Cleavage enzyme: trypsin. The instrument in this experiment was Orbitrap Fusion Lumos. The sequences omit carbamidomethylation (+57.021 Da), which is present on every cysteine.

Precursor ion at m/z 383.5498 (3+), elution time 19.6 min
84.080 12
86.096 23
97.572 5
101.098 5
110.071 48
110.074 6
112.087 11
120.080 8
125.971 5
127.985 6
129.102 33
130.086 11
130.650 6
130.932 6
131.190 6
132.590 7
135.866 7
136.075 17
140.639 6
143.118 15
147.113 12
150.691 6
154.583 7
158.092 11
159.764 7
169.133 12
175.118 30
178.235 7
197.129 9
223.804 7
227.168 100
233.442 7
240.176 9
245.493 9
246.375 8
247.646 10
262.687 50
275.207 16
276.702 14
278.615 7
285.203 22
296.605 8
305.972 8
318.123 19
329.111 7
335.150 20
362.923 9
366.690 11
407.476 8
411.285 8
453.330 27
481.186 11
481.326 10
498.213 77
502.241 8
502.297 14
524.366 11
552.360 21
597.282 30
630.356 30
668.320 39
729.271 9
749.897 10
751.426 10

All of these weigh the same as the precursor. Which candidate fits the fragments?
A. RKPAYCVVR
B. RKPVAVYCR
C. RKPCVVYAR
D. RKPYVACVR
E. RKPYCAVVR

Answer B: RKPVAVYCR. Looking at matched b and y ions, we get 2 for A, 8 for B, 2 for C, 2 for D and 2 for E.

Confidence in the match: almost certain
Peak annotations: 84.08 imm(K-NH3); 112.09 imm(R-NH3); 136.08 imm(Y); 158.09 y1-NH3; 175.12 y1; 285.20 b2; 318.12 y2-NH3; 335.15 y2; 453.33 a4; 481.19 y3-NH3; 481.33 b4; 498.21 y3; 524.37 a5; 552.36 b5; 597.28 y4; 668.32 y5